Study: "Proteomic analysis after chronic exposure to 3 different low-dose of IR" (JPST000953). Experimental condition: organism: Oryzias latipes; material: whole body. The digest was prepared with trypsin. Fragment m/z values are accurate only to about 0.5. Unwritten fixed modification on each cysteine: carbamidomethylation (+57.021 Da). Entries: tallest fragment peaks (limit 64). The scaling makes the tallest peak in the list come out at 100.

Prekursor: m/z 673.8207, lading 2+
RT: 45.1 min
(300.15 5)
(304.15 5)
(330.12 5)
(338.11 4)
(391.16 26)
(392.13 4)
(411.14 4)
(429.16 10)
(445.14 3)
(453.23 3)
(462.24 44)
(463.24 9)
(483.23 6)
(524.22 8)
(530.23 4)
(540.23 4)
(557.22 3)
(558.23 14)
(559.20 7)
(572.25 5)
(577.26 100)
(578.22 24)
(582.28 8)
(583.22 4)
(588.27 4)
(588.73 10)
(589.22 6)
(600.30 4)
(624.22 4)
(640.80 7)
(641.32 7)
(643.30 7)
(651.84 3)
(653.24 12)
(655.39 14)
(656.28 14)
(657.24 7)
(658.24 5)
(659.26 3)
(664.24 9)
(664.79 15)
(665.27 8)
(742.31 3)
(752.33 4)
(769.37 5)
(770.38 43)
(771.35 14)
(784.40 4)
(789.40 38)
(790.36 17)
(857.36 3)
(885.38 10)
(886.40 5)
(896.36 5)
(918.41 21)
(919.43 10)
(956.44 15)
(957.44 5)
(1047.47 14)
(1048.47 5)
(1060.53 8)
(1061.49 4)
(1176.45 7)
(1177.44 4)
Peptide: VAEQ(deam)ELVDASER
Posterior probability: 0.99
Not ruled out: none
Modified residues: deamidation on Q4 | Molecular formula: C55H91N15O24 | Mass error: -6.9 ppm | Share of listed intensity explained: 73% | Backbone bonds with an ion: 8 of 11 | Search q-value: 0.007 | Measured neutral mass: 1345.627 Da | Order not shown by the fragments: V1-A2, L6-V7, E11-R12
Peak assignments: y5 577.26 | y4 462.24 | b7 770.38 | y7 789.40 | y3 391.16 | y5 13C 578.22 | y8 918.41 | y7 13C 790.36 | b9 956.44 | precursor-H2O++ 664.79 | y9 1047.47 | b5 558.23 | b6-H2O 653.24 | b4 429.16 | y10++ 588.73 | b8 885.38 | y8 13C 919.43 | y4 13C 463.24 | y9++ 524.22 | y10 1176.45 | a6 643.30 | b9 13C 957.44 | y2 304.15 | b8 13C 886.40 | y9 13C 1048.47 | b3 300.15 | b7-H2O 752.33 | y10 13C 1177.44 | y3 13C 392.13 | b5-H2O 540.23 | a5 530.23 | b4-H2O 411.14 | y4-NH3 445.14